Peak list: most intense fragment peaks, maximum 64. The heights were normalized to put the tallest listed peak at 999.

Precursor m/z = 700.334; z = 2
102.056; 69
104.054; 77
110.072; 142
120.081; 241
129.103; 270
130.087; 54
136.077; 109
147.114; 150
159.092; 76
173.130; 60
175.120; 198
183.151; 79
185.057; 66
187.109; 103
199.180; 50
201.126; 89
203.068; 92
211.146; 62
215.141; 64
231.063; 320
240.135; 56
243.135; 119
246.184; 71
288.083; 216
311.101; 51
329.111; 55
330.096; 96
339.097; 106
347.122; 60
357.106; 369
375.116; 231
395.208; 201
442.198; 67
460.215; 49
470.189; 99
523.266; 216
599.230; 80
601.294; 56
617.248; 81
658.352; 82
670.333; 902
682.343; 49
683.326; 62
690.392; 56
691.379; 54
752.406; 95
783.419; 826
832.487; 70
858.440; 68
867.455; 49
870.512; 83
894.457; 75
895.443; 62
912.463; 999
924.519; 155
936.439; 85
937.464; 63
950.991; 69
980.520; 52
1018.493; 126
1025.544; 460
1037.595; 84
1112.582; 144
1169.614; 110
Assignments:
ion	m/z
y1 +R	175.12
y3 +GY	395.21
y4 +Q	523.27
y5 +F	670.33
y6 +I	783.42
y7 +E	912.46
y8 +L	1025.54
y9 +S	1112.58
y10 +G	1169.61
b2 +DD	231.06
b3 +G	288.08
b4 +S	375.12
b6 +LE	617.25
y7-H2O	894.46
y7-NH3	895.44
b4-H2O	357.11
b5-H2O	470.19
b6-H2O	599.23
a2	203.07
a4	347.12
SL-CO internal	173.13
SL internal	201.13
LE-CO internal	215.14
LE internal	243.14
imm(E)	102.06
imm(F)	120.08
imm(Y)	136.08
Top candidate: DDGSLEIFQGYR (99%)
Calculated monoisotopic mass: 1398.6416 Da
Matched intensity: 68%
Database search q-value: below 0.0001
Source protein: Glutamate dehydrogenase (DEACI_1470, A0A8S0W862)
Organism: Acididesulfobacillus acetoxydans
Measured neutral mass: 1398.653 Da
Residues the ladder does not order: G10-Y11

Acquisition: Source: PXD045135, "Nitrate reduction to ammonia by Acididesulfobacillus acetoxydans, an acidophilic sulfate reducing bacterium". Sample source (organism): Acididesulfobacillus acetoxydans. Sample conditions: strain: DSM 29876; material: cells; medium: anoxic basal medium with glycerol and yeast extract; time: mid-exponential phase; treatment: nitrate as electron acceptor (20 mM nitrate). The digesting enzyme was trypsin. Spectra were acquired by HCD fragmentation; the instrument was Orbitrap Exploris 480.